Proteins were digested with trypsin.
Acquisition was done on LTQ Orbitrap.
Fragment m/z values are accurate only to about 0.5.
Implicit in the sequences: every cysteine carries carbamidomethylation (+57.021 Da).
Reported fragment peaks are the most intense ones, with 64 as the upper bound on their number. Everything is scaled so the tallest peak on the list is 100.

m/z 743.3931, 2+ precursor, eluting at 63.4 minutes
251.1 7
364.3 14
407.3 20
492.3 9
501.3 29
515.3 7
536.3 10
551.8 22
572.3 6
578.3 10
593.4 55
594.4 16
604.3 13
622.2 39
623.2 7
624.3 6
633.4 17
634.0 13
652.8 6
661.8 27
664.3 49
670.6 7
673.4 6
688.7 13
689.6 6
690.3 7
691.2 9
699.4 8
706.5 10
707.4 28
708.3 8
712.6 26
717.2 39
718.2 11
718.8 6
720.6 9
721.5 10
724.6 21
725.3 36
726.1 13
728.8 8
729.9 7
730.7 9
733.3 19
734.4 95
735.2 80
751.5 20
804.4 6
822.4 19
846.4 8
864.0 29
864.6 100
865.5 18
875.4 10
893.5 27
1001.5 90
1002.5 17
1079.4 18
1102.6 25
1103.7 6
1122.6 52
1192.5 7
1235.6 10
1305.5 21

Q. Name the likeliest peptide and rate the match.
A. YGYTHLSAGELLR[Label:13C(6)] (0.99)

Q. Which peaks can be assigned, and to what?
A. 864.6 y8 | 734.4 p-18^2 | 1001.5 y9 | 593.4 y5 | 664.3 y6 | 622.2 b5 | 501.3 y9^2 | 893.5 b8 | 661.8 y12^2 | 1102.6 y10 | 551.8 y10^2 | 1305.5 b12 | 751.5 y7 | 407.3 y3 | 822.4 b7 | 1079.4 b10 | 865.5 y8 iso1 | 633.4 y11^2 | 1002.5 y9 iso1 | 594.4 y5 iso1 | 604.3 b5-18 | 875.4 b8-18 | 536.3 y4 | 623.2 b5 iso1 | 1192.5 b11 | 1103.7 y10 iso1 | 804.4 b7-18 | 652.8 y12-18^2